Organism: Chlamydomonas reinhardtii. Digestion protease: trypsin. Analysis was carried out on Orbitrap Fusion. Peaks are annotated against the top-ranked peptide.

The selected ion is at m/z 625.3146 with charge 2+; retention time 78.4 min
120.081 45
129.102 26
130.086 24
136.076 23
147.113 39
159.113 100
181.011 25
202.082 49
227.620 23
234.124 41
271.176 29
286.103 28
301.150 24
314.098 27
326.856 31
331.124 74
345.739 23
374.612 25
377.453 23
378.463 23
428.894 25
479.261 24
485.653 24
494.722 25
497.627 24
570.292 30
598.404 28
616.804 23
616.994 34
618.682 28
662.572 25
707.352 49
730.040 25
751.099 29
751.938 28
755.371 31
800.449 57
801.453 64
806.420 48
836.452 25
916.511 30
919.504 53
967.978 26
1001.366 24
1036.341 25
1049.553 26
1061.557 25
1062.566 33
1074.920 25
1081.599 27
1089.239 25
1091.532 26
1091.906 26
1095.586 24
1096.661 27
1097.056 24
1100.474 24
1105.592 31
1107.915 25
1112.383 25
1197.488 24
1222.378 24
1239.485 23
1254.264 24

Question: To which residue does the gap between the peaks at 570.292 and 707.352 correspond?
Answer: Peak-to-peak difference 137.060; matches histidine (H), residue mass 137.059.

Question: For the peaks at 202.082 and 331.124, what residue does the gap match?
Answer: The separation is 129.042, consistent with glutamate (E) at residue mass 129.043.

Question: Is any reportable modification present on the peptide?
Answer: No, nothing to report.

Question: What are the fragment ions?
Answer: [(120.081, "immonium F"), (129.102, "y1-H2O"), (130.086, "y1-NH3"), (147.113, "y1"), (202.082, "b2"), (314.098, "b3-NH3"), (331.124, "b3"), (479.261, "EIVH internal"), (570.292, "y4"), (616.804, "precursor-NH3^2"), (707.352, "y5"), (806.420, "y6"), (919.504, "y7")]

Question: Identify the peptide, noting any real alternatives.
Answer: SNEIVHEFFK
How sure: confident

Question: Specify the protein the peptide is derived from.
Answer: Uncharacterized protein (CHLRE_16g661550v5, A0A2K3CTM5), residues 141 to 150.

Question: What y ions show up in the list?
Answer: y1, y4, y5, y6 and y7.

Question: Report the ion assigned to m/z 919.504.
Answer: m/z 919.504, ion y7, the last 7 residues (IVHEFFK), charge 1+.